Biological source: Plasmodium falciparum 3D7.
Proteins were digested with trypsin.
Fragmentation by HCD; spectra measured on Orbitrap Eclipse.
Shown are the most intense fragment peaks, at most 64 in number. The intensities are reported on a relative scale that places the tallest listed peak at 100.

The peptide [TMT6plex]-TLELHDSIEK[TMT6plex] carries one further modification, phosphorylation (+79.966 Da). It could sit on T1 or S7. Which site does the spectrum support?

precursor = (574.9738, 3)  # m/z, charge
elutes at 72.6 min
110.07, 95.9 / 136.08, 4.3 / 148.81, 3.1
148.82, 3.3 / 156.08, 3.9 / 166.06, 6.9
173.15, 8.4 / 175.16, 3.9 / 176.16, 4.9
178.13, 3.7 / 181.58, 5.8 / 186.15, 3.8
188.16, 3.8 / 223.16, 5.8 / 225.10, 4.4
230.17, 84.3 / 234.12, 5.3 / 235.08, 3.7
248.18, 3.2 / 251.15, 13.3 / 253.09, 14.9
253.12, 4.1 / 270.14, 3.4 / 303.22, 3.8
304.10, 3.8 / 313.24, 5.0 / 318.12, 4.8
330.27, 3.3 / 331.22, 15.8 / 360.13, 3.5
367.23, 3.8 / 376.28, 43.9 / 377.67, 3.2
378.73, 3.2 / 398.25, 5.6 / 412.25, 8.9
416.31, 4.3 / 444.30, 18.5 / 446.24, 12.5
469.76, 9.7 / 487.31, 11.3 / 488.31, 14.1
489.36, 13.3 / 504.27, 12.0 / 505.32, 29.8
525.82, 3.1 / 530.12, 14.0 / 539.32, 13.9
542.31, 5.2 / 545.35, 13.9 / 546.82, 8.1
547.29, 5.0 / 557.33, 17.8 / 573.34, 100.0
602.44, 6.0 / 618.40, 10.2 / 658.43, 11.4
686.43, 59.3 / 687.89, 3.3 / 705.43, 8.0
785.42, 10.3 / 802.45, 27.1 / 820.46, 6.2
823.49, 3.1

The location is S7: [TMT6plex]-TLELHDS[Phospho]IEK[TMT6plex]. Modification at S7 explains b2+ at 444.30, b3+ at 573.34 and b4+ at 686.43; modification at T1 does not.

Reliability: 0.99
Explained peaks: [(573.34, "b3+"), (110.07, "imm(H)"), (230.17, "cleaved tag"), (686.43, "b4+"), (376.28, "y1+"), (505.32, "y2+"), (802.45, "y5-H3PO4+"), (444.30, "b2+"), (331.22, "b1+"), (253.09, "int HD"), (545.35, "a3+"), (251.15, "int LH"), (504.27, "b7-H3PO4++"), (658.43, "a4+"), (487.31, "y2-H2O+"), (618.40, "y3+"), (469.76, "b6++"), (412.25, "b5++"), (223.16, "int LH-CO"), (542.31, "prec-H3PO4+++"), (225.10, "int HD-CO"), (416.31, "a2+"), (303.22, "a1+"), (823.49, "b5+")]